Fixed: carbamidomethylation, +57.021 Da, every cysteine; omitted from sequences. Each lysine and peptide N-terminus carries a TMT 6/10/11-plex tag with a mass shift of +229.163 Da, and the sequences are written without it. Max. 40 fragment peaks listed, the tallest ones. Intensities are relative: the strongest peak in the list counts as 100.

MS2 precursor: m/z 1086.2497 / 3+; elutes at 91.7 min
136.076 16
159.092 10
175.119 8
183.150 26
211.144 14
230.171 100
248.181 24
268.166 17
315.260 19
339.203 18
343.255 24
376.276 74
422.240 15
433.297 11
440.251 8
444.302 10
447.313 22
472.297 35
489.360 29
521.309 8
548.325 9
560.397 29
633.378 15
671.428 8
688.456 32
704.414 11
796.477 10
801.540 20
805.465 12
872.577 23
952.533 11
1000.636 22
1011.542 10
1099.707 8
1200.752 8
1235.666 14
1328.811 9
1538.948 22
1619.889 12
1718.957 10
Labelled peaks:
- y1, 376.276
- y2, 447.313
- y4, 633.378
- y5, 704.414
- y6, 805.465
- y7, 952.533
- y9, 1235.666
- b1, 343.255
- b2, 472.297
- b5, 796.477
- b15^2+, 1011.542
- a1, 315.260
- a2, 444.302
- imm(W), 159.092
- whole tag, 230.171
First choice: IEPVQWLGDRWQVANPWFTAGEAK
Certainty: high, 90%
Close rivals: n/a
Calculated monoisotopic mass: 3255.7235 Da
Bonds covered: 10 of 23
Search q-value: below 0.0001
Protein match: Glutathione synthetase (gshB, O32463)
Residues: 58-81
Protein's organism: Synechococcus elongatus

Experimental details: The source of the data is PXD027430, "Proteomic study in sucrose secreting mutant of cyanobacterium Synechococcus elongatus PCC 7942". Sampled organism(s): Synechococcus elongatus PCC 7942 = FACHB-805. Proteins were digested with trypsin. The instrument in this experiment was Q Exactive HF.